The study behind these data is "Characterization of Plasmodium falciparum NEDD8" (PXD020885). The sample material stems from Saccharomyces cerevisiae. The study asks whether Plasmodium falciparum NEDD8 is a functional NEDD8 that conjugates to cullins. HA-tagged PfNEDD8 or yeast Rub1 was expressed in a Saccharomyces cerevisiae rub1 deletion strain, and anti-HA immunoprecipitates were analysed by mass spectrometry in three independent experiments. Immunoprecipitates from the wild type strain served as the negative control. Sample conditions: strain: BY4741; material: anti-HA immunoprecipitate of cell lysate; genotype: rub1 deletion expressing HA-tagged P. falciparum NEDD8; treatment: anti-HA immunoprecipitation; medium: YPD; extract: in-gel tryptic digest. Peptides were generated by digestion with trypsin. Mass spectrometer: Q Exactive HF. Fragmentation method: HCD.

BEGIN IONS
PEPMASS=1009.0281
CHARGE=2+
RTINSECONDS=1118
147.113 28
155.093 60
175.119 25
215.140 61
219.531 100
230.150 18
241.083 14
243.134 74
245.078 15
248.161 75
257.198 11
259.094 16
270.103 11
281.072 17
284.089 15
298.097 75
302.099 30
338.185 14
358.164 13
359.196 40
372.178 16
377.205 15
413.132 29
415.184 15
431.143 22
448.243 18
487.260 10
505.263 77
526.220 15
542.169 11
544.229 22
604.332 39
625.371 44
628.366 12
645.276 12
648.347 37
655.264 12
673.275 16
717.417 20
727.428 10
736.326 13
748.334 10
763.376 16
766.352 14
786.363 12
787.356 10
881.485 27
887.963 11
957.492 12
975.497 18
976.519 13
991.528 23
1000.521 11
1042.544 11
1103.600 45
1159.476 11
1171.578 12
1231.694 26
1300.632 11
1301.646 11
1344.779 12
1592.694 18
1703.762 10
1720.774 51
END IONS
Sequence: IEEGDELKKEEIVGAETK - very high
Modifications: none | Molecular formula: C86H145N21O34 | Theoretical neutral mass: 2016.0263 Da | Intensity explained: 58% | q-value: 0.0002 | Source protein: Eisosome protein 1 (EIS1, Q05050) | Protein's organism: Saccharomyces cerevisiae
Assigned peaks:
* 147.113 = y1
* 215.140 = a2
* 230.150 = y2-H2O
* 241.083 = internal EE-H2O
* 243.134 = b2
* 245.078 = internal DE
* 248.161 = y2
* 257.198 = internal KK
* 259.094 = internal EE
* 284.089 = internal EGD-H2O
* 302.099 = internal EGD
* 358.164 = internal DEL
* 359.196 = y3-H2O
* 372.178 = b3
* 377.205 = y3
* 415.184 = internal GDEL
* 431.143 = internal EEGD
* 448.243 = y4
* 487.260 = y5-H2O
* 505.263 = y5
* 526.220 = b5-H2O
* 544.229 = b5
* 604.332 = y6
* 645.276 = a6
* 655.264 = b6-H2O
* 673.275 = b6
* 717.417 = y7
* 786.363 = b7
* 887.963 = y16²⁺
* 957.492 = y9-H2O
* 975.497 = y9
* 1000.521 = prec-NH3²⁺
* 1042.544 = b9
* 1103.600 = y10
* 1171.578 = b10
* 1231.694 = y11
* 1300.632 = b11
* 1301.646 = b11 13C
* 1344.779 = y12